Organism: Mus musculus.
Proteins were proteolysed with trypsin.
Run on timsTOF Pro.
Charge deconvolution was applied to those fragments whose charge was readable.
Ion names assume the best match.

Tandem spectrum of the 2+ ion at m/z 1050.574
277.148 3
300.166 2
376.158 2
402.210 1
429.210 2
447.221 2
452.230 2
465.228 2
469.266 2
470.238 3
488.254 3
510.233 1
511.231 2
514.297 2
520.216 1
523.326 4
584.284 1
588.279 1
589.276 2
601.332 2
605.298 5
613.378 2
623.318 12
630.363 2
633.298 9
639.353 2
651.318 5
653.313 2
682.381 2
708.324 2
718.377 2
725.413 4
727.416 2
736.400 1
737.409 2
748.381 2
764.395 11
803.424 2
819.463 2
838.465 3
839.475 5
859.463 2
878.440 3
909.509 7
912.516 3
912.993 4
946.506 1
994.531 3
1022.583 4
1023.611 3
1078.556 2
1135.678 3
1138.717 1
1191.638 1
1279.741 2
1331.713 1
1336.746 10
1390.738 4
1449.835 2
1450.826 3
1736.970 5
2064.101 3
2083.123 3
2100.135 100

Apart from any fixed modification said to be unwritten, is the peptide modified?
None to report.

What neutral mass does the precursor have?
2099.133 Da, the result of (m/z minus 1.00728) times 2.

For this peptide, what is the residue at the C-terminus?
Lysine (K).

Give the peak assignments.
  447.221 b4-H2O
  465.228 b4
  488.254 int(STWI)
  523.326 y4
  623.318 a5
  633.298 b5-H2O
  651.318 b5
  725.413 y14++
  736.400 a6
  764.395 b6
  803.424 b7-H2O
  838.465 y7
  878.440 b8
  909.509 y8
  912.516 y17++
  1022.583 y9
  1078.556 b10
  1135.678 y10
  1191.638 b11
  1279.741 y12
  1331.713 b13-H2O
  1336.746 y13
  1449.835 y14
  1450.826 y14 isotope
  1736.970 y16
  2100.135 p

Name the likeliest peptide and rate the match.
LYSTWIGGSILASLDTFKK
How sure: high

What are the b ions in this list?
b4, b5, b6, b8, b10 and b11.

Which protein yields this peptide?
Beta-centractin (Actr1b, Q8R5C5), residues 337 to 355 (other genes whose proteins hold it: 1).

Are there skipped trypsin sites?
Count: 1. Location: after K18.

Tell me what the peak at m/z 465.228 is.
What appears at m/z 465.228 is b4, namely the first 4 residues (LYST), charge 1+.